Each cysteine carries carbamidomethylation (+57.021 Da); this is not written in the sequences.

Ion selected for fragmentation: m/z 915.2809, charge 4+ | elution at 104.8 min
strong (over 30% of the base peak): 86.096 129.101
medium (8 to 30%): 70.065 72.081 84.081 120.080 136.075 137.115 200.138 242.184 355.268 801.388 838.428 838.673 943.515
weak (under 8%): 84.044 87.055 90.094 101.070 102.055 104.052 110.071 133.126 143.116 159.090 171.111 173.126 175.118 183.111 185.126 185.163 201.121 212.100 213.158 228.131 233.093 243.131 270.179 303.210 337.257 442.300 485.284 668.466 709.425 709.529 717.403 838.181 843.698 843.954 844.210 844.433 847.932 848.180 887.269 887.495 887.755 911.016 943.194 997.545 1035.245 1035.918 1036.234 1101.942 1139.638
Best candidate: LKLSILYPATTGRNFDEILRVVISLQLTAEKR
Assignment confidence: strong
Formula: C166H281N45O47
Calculated mass: 3657.0982 Da
Matched intensity: 57%
Bond coverage: 8 of 31
Protein: Peroxiredoxin-6 (PRDX6, P30041)
Residues: 143-174
Observed mass: 3657.094 Da
Order not fixed by the main ion series: L1-K2, P8-E30
Fragment matches:
175.118: y1
303.210: y2
943.194: y25 3+
997.545: y26 3+
1035.245: y27 3+
1101.942: y29 3+
1139.638: y30 3+
242.184: b2
355.268: b3
442.300: b4
668.466: b6
485.284: y4-H2O
337.257: b3-H2O
911.016: precursor-NH3 4+
173.126: internal-LS-CO
183.111: internal-LS-H2O
185.163: internal-VI-CO
201.121: internal-LS
213.158: internal-VI
243.131: internal-EI
70.065: P immonium
72.081: V immonium
84.044: E-H2O immonium
84.081: K-NH3 immonium
86.096: L/I immonium
87.055: N immonium
101.070: Q immonium
102.055: E immonium
120.080: F immonium
136.075: Y immonium

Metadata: Organism(s): Homo sapiens. Cleavage enzyme: trypsin. Spectra were acquired by HCD fragmentation.